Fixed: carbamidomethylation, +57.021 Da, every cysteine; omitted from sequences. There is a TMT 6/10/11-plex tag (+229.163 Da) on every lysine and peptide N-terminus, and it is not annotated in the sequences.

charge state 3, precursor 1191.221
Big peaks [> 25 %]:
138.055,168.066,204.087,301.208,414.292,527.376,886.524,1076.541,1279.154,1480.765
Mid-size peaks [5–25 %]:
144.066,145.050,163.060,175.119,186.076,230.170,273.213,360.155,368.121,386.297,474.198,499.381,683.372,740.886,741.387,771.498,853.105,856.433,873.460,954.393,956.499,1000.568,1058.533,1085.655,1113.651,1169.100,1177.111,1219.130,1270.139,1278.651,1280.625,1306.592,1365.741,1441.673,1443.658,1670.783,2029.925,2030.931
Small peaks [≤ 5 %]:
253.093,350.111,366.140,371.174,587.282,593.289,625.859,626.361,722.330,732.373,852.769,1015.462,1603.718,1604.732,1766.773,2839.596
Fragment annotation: 175.119 = y(1) | 873.460 = y(7) | 301.208 = b(1) | 414.292 = b(2) | 527.376 = b(3) | 771.498 = b(5) | 886.524 = b(6) | 1000.568 = b(7) | 1113.651 = b(8) | 625.859 = b(9)++ | 1365.741 = b(10) | 683.372 = b(10)++ | 1480.765 = b(11) | 740.886 = b(11)++ | 856.433 = y(7)-NH3 | 732.373 = b(11)-NH3++ | 273.213 = a(1) | 386.297 = a(2) | 499.381 = a(3) | 1085.655 = a(8) | 138.055 = ox HexNAc fragment | 144.066 = ox HexNAc fragment | 168.066 = ox HexNAc-2H2O | 186.076 = ox HexNAc-H2O | 204.087 = ox HexNAc | 366.140 = ox HexHexNAc | 852.769 = Y1+++ | 1177.111 = Y0++ | 1278.651 = Y1++ | 253.093 = int(HD) | 360.155 = int(PFD) | 368.121 = int(HDD) | 371.174 = int(PCL) | 474.198 = int(PFDN) | 587.282 = int(PFDNL) | 230.170 = intact tag | 626.361 = b(9)++ isotope | 741.387 = b(11)++ isotope | 853.105 = Y1+++ isotope | 1279.154 = Y1++ isotope
Candidates, best first:
#1 ALLPFDNLHDDPCLLTN[+1216.4229]R as its M+2 isotope 90%
PTMs: an N-glycan of composition HexNAc2Hex5 on N17
Formula: C147[13C]4H242N29[15N]O66S
Share of listed intensity explained: 77%
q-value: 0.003
Measured neutral mass: 3570.641 Da (M+2 peak)

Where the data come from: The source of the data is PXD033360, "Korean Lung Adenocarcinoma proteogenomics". Sample organism: Homo sapiens. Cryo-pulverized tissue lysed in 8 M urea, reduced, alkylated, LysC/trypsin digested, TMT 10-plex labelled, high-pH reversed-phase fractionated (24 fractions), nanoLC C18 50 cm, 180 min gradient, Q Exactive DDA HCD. Experimental condition: material: lung tissue; clinical group: never-smoker lung adenocarcinoma without EGFR or ALK alteration; extract: tryptic peptides, high-pH reversed-phase fraction, global proteome; fraction: 20. Protease: trypsin. These are HCD spectra acquired on Q Exactive.